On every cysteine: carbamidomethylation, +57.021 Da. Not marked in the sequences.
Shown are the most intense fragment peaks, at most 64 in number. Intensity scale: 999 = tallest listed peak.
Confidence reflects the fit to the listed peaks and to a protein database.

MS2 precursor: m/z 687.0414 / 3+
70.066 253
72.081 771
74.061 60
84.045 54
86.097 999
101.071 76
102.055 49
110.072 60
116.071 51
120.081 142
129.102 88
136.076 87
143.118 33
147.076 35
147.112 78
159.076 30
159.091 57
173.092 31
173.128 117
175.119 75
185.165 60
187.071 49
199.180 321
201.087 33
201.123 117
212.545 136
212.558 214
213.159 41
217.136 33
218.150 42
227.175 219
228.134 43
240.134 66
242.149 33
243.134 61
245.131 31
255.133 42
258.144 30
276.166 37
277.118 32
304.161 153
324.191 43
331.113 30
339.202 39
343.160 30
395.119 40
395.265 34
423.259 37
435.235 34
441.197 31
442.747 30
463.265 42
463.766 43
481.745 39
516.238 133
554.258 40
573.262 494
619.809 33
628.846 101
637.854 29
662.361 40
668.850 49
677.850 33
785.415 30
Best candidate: IIFEDKTAVGVTVIGPDER [0.90]
Modified residues: none
Elemental formula: C92H151N23O30
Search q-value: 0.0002
Residues whose order the peaks leave open: F3-T12, V13-I14, P16-D17
Peak identities: 70.066 (immonium P), 72.081 (immonium V), 74.061 (immonium T), 84.045 (immonium E-H2O), 86.097 (immonium L/I), 102.055 (immonium E), 120.081 (immonium F), 173.092 (internal TA), 173.128 (internal VT-CO), 175.119 (y(1)), 185.165 (internal VI-CO), 199.180 (a(2)), 201.123 (internal VT), 213.159 (internal VI), 227.175 (b(2)), 228.134 (internal AVG), 240.134 (internal GVT-H2O), 258.144 (internal GVT), 277.118 (internal FE), 304.161 (y(2)), 516.238 (y(4)), 573.262 (y(5)), 628.846 (b(12)-H2O(2+)), 637.854 (b(12)(2+)), 785.415 (y(7))

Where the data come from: Source organism: Cryptococcus neoformans VNI. Conditions of this sample: strain: clinical isolate 2807 (VNI); material: cytoplasmic protein extract of yeast cells; medium: minimal medium. Digested with trypsin. The spectra were recorded on Q Exactive HF.